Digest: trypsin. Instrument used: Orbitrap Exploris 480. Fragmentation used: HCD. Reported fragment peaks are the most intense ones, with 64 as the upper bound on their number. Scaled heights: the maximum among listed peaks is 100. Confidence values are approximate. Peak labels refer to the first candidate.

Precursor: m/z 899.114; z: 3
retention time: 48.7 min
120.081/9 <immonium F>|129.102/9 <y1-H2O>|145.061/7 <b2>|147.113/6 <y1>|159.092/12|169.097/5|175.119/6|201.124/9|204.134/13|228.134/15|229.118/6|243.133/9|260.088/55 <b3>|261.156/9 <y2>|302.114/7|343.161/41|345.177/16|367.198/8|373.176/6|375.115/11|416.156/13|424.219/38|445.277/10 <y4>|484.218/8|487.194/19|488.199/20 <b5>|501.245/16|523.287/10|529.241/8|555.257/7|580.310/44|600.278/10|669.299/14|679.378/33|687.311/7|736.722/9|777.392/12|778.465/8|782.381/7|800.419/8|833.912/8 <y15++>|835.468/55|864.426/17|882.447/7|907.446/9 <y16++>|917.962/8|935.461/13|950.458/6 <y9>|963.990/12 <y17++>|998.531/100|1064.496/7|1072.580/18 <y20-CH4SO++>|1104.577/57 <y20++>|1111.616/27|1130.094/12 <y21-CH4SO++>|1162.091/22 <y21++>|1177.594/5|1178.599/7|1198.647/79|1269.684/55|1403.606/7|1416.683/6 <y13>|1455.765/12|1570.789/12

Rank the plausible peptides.
SGDIDPAIIFHLHDTLGM(ox)SVDAINK
Confidence: firm
Likely co-fragmented peptide: INDWASIYGVVGVGYGK (2+), giving y2 204.134, b2 228.134, b3 343.161, y3 367.198, y4 424.219, y5 523.287, b4 529.241, y6 580.310, b5 600.278, y7 679.378, b6 687.311, y9 835.468, y10 998.531, y11 1111.616, y12 1198.647, y13 1269.684, y14 1455.765, y15 1570.789